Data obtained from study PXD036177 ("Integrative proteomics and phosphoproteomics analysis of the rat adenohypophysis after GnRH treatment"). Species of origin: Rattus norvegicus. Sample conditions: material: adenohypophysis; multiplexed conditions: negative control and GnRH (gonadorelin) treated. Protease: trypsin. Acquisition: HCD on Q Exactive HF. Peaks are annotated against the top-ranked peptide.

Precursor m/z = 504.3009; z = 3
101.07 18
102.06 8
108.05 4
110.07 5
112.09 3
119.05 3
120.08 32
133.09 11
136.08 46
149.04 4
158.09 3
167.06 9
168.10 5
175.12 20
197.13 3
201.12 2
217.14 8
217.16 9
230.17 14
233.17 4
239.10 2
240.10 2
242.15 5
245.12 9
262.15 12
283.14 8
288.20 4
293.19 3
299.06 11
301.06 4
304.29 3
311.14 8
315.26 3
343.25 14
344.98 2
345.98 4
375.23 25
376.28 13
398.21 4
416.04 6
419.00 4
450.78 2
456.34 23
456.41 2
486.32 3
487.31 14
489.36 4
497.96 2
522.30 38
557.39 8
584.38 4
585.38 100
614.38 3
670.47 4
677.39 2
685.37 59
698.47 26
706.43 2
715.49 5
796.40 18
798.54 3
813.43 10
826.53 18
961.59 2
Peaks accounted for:
y1 +R 175.12
y2 +S 262.15
y3 +I 375.23
y4 +F 522.30
y5 +Y 685.37
y6 +Q 813.43
b1 +[TMT6plex]-L 343.25
b2 +L 456.34
b3 +E 585.38
b4 +L 698.47
b5 +Q 826.53
y1-NH3 158.09
y2-NH3 245.12
y6-NH3 796.40
y6-H2O++ 398.21
a1 315.26
a3 557.39
a4 670.47
internal IS 201.12
internal LQ 242.15
internal YF-CO 283.14
internal YF 311.14
imm Q 101.07
imm E 102.06
imm R-NH3 112.09
imm F 120.08
imm Y 136.08
cleaved tag 230.17
Top candidate: [TMT6plex]-LLELQYFISR
Confidence: confident
Runners-up: n/a
Theoretical neutral mass: 1509.8758 Da | Mass error: +3.3 ppm | Cleavages seen: 9 of 9 | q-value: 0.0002 | Measured neutral mass: 1509.881 Da | Order taken from the database: none